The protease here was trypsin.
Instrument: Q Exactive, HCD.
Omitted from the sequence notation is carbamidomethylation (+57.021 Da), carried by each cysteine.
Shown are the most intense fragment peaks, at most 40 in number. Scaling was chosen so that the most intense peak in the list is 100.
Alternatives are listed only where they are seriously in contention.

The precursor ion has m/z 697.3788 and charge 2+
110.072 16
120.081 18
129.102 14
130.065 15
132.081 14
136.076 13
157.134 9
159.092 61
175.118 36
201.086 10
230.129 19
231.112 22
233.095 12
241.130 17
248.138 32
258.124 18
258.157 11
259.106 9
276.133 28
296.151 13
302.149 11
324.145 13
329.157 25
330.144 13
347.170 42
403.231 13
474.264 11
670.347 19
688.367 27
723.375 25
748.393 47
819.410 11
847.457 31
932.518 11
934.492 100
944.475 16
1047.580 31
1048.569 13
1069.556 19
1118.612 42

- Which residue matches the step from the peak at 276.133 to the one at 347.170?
  The observed gap, 71.037, agrees with the residue mass of alanine (A), 71.037.

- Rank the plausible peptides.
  {"QFAISVTNSGTIR": "99%"}

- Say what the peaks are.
  120.081 → immonium F
175.118 → y1
248.138 → a2
258.124 → b2-H2O
259.106 → b2-NH3
276.133 → b2
329.157 → b3-H2O
330.144 → b3-NH3
347.170 → b3
688.367 → parent-H2O++
748.393 → y7
847.457 → y8
934.492 → y9
1047.580 → y10
1118.612 → y11

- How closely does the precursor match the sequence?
  Error +5.0 ppm vs. calculated m/z 697.3753.

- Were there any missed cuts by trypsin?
  Count: 0.

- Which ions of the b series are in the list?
  b2 and b3.

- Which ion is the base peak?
  The signal at m/z 934.492 is annotated y9: the last 9 residues (SVTNSGTIR), charge 1+.